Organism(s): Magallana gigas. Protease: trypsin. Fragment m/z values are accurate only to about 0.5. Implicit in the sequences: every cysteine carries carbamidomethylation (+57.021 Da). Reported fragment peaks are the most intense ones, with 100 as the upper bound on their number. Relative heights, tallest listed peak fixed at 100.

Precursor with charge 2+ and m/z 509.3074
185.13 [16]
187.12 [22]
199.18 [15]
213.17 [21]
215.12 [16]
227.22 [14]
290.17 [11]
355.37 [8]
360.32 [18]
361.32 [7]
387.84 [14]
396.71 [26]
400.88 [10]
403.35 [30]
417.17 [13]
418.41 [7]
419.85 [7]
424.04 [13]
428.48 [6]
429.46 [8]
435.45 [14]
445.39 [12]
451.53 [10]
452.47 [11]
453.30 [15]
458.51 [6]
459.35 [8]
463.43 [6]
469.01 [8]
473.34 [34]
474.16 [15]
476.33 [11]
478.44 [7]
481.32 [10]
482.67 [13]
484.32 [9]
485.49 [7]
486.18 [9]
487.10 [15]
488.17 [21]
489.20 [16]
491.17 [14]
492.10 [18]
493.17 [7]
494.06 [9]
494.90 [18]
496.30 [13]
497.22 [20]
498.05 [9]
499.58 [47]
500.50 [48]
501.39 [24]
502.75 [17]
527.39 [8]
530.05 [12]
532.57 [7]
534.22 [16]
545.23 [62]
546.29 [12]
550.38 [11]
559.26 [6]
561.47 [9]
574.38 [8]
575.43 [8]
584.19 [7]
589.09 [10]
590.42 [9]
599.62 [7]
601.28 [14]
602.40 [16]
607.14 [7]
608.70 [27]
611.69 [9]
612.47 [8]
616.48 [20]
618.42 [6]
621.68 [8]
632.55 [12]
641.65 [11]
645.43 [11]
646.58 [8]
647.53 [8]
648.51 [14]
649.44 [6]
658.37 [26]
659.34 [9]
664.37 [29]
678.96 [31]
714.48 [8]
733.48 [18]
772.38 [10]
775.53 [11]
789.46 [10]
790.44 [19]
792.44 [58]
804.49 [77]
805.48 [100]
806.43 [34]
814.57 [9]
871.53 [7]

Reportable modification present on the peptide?
Negative.

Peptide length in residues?
Peptide length = 11 residues.

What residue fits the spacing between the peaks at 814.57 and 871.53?
The spacing comes out at 56.96. That corresponds to glycine (G), residue mass 57.02.

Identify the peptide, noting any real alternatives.
- IVFLGAGGVGK (confidence 0.99)

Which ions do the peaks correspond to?
185.13 a2, 187.12 y2-NH3, 213.17 b2, 360.32 y4 or b3, 403.35 y9(2+), 417.17 y5, 473.34 b4, 500.50 p-H2O(2+), 527.39 y7-H2O, 545.23 y7, 546.29 y7 13C, 658.37 y8 or b7, 805.48 y9, 806.43 y9 13C, 814.57 b9, 871.53 b10

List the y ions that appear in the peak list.
y5, y7 and y9.